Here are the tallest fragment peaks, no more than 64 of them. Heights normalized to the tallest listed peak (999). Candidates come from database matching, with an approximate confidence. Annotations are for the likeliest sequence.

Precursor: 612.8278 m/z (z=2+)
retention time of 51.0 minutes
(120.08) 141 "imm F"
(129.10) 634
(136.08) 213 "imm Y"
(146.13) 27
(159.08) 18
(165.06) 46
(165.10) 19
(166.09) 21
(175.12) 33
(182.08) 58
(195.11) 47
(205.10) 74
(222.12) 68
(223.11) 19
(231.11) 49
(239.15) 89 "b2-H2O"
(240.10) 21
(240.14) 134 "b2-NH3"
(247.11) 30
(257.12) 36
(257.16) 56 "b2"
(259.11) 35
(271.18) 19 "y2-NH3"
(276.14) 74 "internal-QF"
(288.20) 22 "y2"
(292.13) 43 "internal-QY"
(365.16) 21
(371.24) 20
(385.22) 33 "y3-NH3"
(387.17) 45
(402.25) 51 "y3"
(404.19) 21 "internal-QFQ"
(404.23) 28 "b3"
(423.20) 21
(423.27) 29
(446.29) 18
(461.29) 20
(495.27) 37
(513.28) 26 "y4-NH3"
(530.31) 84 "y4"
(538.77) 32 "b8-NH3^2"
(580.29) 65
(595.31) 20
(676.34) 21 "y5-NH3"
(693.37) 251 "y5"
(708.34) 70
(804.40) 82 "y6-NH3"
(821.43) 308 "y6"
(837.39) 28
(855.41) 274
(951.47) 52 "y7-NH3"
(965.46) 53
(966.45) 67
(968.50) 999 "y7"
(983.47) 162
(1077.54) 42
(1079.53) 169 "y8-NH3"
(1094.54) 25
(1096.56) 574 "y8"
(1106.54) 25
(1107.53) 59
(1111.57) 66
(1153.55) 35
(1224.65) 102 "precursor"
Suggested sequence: KQFQYQNRI, 0.99
Modified residues: none | Elemental formula: C55H85N17O15 | Precursor error: -0.0 ppm | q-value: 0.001 | Protein match: Prostaglandin G/H synthase 2 (PTGS2, P35354) | Position in protein: 355-363 | Taxon: Homo sapiens | Observed mass: 1223.641 Da | Stretches of unproven order: R8-I9

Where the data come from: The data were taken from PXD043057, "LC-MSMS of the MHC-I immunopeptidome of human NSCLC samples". The sample is from Homo sapiens. Sample conditions: material: lung tumor tissue; clinical group: non-small cell lung carcinoma; extract: MHC class I immunoprecipitation (W6/32), eluted peptides. Protease treatment was omitted before the peptides were measured. Analysis was carried out on orbitrap.